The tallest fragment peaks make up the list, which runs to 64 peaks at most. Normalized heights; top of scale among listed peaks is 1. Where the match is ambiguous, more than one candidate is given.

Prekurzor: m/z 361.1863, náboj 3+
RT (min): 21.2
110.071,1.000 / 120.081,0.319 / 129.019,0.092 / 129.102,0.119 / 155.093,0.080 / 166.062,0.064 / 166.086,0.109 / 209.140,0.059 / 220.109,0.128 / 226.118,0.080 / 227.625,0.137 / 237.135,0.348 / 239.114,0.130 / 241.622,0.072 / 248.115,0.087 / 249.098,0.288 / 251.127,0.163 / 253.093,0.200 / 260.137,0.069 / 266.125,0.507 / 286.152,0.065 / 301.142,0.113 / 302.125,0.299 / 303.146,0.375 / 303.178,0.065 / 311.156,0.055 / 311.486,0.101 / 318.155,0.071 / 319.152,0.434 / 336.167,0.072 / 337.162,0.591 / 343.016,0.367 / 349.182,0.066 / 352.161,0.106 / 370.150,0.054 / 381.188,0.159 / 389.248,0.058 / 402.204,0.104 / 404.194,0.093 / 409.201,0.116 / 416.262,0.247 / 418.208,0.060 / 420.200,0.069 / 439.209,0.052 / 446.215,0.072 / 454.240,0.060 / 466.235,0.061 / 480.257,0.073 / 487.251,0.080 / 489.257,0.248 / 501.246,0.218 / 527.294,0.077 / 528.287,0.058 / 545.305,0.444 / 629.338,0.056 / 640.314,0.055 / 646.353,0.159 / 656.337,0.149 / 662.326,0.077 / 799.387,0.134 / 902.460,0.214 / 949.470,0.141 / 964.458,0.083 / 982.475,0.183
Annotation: y1 +F (166.086), y2 +H (303.146), y3 +T (404.194), y4 +P (501.246), y4^2 (251.127), y8 (982.475), b2 +VH (237.135), b3 +D (352.161), b4 +K (480.257), y8-H2O (964.458), a2 (209.140), internal PTH-H2O (318.155), internal PTH (336.167), internal HDK (381.188), immonium H (110.071), immonium F (120.081)
Best match: VHDKTPTHF, probability 0.99
Calculated monoisotopic mass: 1080.5352 Da; Bond coverage: 8 of 8; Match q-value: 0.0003; Protein match: Zinc finger protein 142 (ZNF142, P52746); Residues: 1250-1258; Neutral mass: 1080.537 Da; Order not shown by the fragments: none
Probably co-isolated: HQAPTERQL/3 at m/z 360.53, with b2 (266.125), b3 (337.162), y3 (416.262), y4 (545.305), y5 (646.353)

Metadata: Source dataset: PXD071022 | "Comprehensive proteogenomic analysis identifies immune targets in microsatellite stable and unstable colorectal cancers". The biological source of the sample is Homo sapiens. Sample conditions: material: primary tumor tissue (colon); clinical group: colorectal adenocarcinoma; extract: HLA class I peptides (W6/32 immunoprecipitation). Which protease was used? None; the peptides were measured undigested. MS/MS acquired on Orbitrap Ascend.